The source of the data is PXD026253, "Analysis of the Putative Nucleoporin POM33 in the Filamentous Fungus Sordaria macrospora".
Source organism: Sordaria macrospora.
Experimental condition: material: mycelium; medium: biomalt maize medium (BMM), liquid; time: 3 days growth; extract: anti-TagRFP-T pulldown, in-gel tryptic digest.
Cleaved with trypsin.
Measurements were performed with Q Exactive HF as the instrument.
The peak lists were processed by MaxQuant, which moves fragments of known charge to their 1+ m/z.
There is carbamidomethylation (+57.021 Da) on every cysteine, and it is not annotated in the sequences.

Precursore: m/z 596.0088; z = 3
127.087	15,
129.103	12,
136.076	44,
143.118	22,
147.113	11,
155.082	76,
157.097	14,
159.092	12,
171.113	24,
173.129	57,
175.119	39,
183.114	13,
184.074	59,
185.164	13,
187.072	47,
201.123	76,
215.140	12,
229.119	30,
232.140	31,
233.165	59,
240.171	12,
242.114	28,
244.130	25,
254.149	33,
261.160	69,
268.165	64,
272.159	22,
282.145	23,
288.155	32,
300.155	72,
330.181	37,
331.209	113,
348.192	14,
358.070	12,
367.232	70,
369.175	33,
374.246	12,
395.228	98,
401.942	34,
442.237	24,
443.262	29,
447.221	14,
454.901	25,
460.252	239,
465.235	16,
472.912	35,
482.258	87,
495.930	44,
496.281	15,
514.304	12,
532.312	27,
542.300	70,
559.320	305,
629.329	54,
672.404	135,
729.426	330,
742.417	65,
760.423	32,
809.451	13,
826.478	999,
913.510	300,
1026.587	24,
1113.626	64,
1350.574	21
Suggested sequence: EGILFLSISPGLVEVGR [99%]
Theoretical neutral mass: 1785.0036 Da | Precursor mass error: +0.5 ppm | Intensity explained: 85% | Bond coverage: 13 of 16 | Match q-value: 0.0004 | Protein's organism: Sordaria macrospora
Peak assignments: 127.087 = PG-CO internal; 129.103 = VG-CO internal; 143.118 = GI-CO internal; 155.082 = PG internal; 157.097 = VG internal; 171.113 = GI internal; 173.129 = LS-CO internal; 175.119 = y1; 183.114 = LS-H2O internal; 187.072 = b2; 201.123 = LS internal; 229.119 = VE internal; 232.140 = y2; 233.165 = LF-CO internal; 242.114 = SPG internal; 261.160 = LF internal; 268.165 = PGL internal; 272.159 = a3; 282.145 = b3-H2O; 288.155 = SIS internal; 300.155 = b3; 330.181 = FLS-H2O internal; 331.209 = y3; 348.192 = FLS internal; 367.232 = PGLV internal; 374.246 = ILF internal; 395.228 = b4-H2O; 442.237 = y4-H2O; 460.252 = y4; 496.281 = PGLVE internal; 542.300 = b5-H2O; 559.320 = y5; 672.404 = y6; 729.426 = y7; 742.417 = b7-H2O; 760.423 = b7; 809.451 = y8-NH3; 826.478 = y8; 913.510 = y9; 1026.587 = y10; 1113.626 = y11